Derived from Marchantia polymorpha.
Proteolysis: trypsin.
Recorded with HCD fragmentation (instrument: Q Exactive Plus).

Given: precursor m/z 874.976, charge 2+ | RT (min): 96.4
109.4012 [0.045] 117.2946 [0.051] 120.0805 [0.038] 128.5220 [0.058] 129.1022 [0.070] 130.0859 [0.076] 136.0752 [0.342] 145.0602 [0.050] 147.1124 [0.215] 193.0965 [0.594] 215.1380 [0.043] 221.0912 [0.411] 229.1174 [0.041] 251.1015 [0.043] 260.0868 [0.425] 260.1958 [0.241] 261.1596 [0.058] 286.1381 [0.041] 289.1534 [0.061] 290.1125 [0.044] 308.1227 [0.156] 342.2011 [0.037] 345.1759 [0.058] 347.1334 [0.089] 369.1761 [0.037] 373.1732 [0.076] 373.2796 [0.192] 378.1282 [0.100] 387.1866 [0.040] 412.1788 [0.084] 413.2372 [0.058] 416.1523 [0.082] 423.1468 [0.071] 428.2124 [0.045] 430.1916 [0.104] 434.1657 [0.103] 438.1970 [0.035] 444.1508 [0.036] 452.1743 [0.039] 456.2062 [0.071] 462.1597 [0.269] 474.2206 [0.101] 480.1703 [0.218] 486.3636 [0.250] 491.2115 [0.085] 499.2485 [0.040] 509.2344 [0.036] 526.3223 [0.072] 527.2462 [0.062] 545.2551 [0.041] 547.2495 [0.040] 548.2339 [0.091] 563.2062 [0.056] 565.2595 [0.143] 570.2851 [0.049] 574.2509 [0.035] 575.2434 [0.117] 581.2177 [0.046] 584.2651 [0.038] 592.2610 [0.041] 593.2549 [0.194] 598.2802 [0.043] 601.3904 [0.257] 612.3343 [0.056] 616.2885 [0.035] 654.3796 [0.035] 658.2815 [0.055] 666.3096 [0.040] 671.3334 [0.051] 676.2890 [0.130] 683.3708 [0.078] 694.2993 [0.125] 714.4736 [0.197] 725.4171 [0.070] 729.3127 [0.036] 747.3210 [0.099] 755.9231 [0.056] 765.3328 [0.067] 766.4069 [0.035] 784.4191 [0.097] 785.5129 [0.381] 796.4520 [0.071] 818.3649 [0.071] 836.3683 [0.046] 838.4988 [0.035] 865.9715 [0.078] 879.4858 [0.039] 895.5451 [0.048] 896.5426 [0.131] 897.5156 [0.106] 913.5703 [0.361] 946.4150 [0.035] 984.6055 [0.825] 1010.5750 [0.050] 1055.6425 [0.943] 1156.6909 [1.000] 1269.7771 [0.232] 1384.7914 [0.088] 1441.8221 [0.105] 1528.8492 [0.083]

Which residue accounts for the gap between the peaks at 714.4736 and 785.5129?
It works out to 71.0393, which fits alanine (A) (residue mass 71.0371).

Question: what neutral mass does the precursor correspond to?
Evaluating 2 × (m/z − 1.00728) gives 1747.937 Da.

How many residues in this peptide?
Length: 17 residues.

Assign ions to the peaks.
129.10 = y1-H2O | 130.09 = y1-NH3 | 136.08 = imm(Y) | 145.06 = int. SG | 147.11 = y1 | 193.10 = a2 | 215.14 = int. LT | 221.09 = b2 | 229.12 = int. DL | 251.10 = int. YS | 260.09 = int. SGD | 260.20 = y2 | 286.14 = int. GDL | 290.11 = b3-H2O | 308.12 = b3 | 342.20 = int. LDL | 347.13 = b4-H2O | 373.17 = int. SGDL | 373.28 = y3 | 387.19 = int. GDLT | 413.24 = int. ALDL | 423.15 = int. YSGD | 428.21 = int. QALD | 452.17 = a5 | 462.16 = b5-H2O | 480.17 = b5 | 486.36 = y4 | 565.26 = a6 | 575.24 = b6-H2O | 593.25 = b6 | 601.39 = y5 | 666.31 = a7 | 676.29 = b7-H2O | 694.30 = b7 | 714.47 = y6 | 747.32 = b8-H2O | 755.92 = y15-H2O++ | 765.33 = b8 | 785.51 = y7 | 818.36 = b9-H2O | 836.37 = b9 | 865.97 = prec-H2O++ | 896.54 = y8-NH3 | 913.57 = y8 | 946.42 = b10-H2O | 984.61 = y9 | 1055.64 = y10 | 1156.69 = y11 | 1269.78 = y12 | 1384.79 = y13 | 1441.82 = y14 | 1528.85 = y15

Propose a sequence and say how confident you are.
GYSGDLTAAQALDLLLK
ID confidence: very strong

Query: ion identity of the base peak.
m/z 1156.6909 is assigned as y11, that is, the last 11 residues (TAAQALDLLLK), charge 1+.

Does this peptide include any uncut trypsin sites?
Missed sites: 0.

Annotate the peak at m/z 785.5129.
Ion: y7. m/z: 785.5129. Corresponds to the last 7 residues (ALDLLLK), charge 1+.

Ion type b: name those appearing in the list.
b2, b3, b5, b6, b7, b8 and b9.